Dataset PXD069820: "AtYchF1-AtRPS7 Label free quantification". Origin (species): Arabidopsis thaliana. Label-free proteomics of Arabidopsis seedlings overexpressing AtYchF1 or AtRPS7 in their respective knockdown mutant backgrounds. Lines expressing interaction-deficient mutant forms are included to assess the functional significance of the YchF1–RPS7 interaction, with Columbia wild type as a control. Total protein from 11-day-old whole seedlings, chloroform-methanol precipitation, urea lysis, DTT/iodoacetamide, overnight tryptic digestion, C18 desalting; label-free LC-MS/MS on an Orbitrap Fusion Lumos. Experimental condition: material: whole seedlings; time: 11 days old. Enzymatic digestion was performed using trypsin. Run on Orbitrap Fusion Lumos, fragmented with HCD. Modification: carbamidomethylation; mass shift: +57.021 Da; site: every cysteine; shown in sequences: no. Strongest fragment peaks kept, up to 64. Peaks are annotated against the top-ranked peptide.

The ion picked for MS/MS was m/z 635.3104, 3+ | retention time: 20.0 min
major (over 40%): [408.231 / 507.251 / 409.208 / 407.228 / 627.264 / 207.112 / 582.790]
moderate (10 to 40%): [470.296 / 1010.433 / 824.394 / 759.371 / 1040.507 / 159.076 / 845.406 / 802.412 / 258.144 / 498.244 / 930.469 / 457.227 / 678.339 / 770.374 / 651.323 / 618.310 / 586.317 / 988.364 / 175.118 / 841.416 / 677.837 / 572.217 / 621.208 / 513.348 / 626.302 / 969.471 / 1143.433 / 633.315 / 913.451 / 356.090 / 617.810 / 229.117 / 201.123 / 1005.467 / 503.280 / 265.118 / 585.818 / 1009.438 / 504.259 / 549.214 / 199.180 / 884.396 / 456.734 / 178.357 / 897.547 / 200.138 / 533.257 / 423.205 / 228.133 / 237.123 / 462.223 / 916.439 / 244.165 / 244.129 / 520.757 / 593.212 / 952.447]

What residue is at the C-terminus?
K, that is, lysine.

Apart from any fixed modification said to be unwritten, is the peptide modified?
No, none to report.

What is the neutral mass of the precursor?
That works out to 1902.909 Da: (m/z − 1.00728) × 3.

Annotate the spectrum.
633.315 = y(6), 770.374 = y(7) +H, 841.416 = y(8) +A, 969.471 = y(9) +Q, 1040.507 = y(10) +A, 520.757 = y(10)++, 677.837 = y(13)++ +SNL, 759.371 = y(14)++ +Y, 159.076 = b(2) +SA, 258.144 = b(3) +V, 200.138 = y(2)-H2O, 201.123 = y(2)-NH3, 824.394 = y(8)-NH3, 952.447 = y(9)-NH3, 678.339 = y(13)++ isotope

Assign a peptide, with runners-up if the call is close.
SAVEYSNLAQAHATENAK
Confidence in the match: 99%

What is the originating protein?
Gamma carbonic anhydrase 3, mitochondrial (GAMMACA3, Q94AU7), residues 203 to 220.

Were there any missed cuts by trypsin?
No missed cleavages.

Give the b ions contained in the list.
b2 and b3.

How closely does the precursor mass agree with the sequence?
The calculated m/z is 635.3097, so the error is +1.2 ppm.